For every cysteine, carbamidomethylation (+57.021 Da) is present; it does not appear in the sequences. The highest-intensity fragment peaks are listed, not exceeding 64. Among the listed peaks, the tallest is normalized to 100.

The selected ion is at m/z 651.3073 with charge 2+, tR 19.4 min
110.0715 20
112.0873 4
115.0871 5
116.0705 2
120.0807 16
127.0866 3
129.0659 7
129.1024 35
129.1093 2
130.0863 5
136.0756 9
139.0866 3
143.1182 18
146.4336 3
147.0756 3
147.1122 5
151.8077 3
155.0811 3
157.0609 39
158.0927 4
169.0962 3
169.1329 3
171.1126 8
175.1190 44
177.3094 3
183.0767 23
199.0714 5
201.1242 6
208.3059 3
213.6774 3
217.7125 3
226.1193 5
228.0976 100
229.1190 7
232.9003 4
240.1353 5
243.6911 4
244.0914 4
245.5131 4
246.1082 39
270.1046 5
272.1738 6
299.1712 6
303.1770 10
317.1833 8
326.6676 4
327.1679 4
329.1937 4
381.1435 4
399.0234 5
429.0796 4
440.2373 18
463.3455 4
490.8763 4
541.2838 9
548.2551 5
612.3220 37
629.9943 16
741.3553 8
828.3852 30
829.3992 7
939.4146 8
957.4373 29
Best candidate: SSAVESEATHQR
Probability: 0.99
Alternative assignments: n/a
Mods: none
Precursor error: -0.5 ppm
Matched intensity: 57%
Backbone bonds with an ion: 7 of 11
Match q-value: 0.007
Observed mass: 1300.600 Da
Termini: one end was not made by the enzyme
Order taken from the database: S1-A3, E5-E7
Fragment annotation: imm H at 110.0715, imm R-NH3 at 112.0873, internal AV-CO at 143.1182, a2 at 147.0756, b2-H2O at 157.0609, y1-NH3 at 158.0927, internal AV at 171.1126, y1 at 175.1190, internal VE-CO at 201.1242, b3-H2O at 228.0976, internal VE at 229.1190, b3 at 246.1082, y2 at 303.1770, b4-H2O at 327.1679, y3 at 440.2373, y4 at 541.2838, y5 at 612.3220, y8 at 957.4373

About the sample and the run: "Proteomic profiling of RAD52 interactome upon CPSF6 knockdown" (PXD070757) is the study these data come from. Organism(s): Homo sapiens. The sample was digested using trypsin. These are HCD spectra acquired on Q Exactive.